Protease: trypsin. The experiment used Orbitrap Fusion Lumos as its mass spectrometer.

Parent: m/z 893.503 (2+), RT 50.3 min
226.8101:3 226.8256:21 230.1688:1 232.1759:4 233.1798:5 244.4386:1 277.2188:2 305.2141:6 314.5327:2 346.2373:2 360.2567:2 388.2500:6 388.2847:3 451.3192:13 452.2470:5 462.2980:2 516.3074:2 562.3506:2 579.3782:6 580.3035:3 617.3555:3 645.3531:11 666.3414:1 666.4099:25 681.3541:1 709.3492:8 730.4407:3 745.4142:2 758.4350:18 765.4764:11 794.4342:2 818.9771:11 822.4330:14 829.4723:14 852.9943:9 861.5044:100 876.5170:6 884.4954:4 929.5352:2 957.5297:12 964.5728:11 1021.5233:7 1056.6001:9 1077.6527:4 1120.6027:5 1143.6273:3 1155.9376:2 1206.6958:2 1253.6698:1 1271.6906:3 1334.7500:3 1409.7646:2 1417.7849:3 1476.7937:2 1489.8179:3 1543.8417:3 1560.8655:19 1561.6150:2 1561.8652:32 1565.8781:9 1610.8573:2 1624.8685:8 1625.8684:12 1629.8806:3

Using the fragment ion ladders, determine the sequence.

The precursor, m/z 893.503 with charge state 2+, has neutral mass 1784.991 Da.

y ladder, starting at 19.018 for water plus a proton, read from the C-terminus:
y1 451.3192: +432.3014 = K(+304.21)
y2 579.3782: +128.0590 = Q
y3 666.4099: +87.0317 = S
y4 765.4764: +99.0665 = V
y6 964.5728: +199.0964 = a gap, perhaps A + Q
y7 1077.6527: +113.0799 = L/I
y8 1206.6958: +129.0431 = E
y9 1334.7500: +128.0542 = Q
The whole peptide (MH+) lies 451.25 above the last y ion, matching M(+15.99) with the terminal +304.21

The b ladder begins at 1.007 (a proton) and is read from the N-terminus:
b1 452.2470: +451.2397 = M(+15.99) with the terminal +304.21
b2 580.3035: +128.0565 = Q
b3 709.3492: +129.0457 = E
b4 822.4330: +113.0838 = L/I
b6 1021.5233: +199.0903 = a gap, perhaps A + Q
b7 1120.6027: +99.0794 = V
Last b -> MH+ - H2O (whole peptide): 647.39 = a gap that this step does not resolve

Combined: (tmtpro)-M(ox)QEL<gap 199.0903>VSQK(tmtpro). These steps give only the mass of each gap. I and L are not distinguished.

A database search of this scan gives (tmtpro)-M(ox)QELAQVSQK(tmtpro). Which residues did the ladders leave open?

199.0903 Da is AQ, whose residues add up to 199.096.
Calculated mass 1784.995 Da; observed 1784.991 Da.

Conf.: 0.99
Annotation: whole tag at 305.21, y1 at 451.32, b1 at 452.25, b2-CH4SO at 516.31, y2-NH3 at 562.35, y2 at 579.38, b2 at 580.30, b3-CH4SO at 645.35, y3 at 666.41, a3 at 681.35, b3 at 709.35, b4-CH4SO at 758.44, y4 at 765.48, a4 at 794.43, b4 at 822.43, b5-CH4SO at 829.47, precursor-CH4SO++ at 861.50, y5-NH3 at 876.52, precursor-H2O++ at 884.50, b6-CH4SO at 957.53, y6 at 964.57, b6 at 1021.52, b7-CH4SO at 1056.60, y7 at 1077.65, b7 at 1120.60, b8-CH4SO at 1143.63, y8 at 1206.70, b9-CH4SO at 1271.69, y9 at 1334.75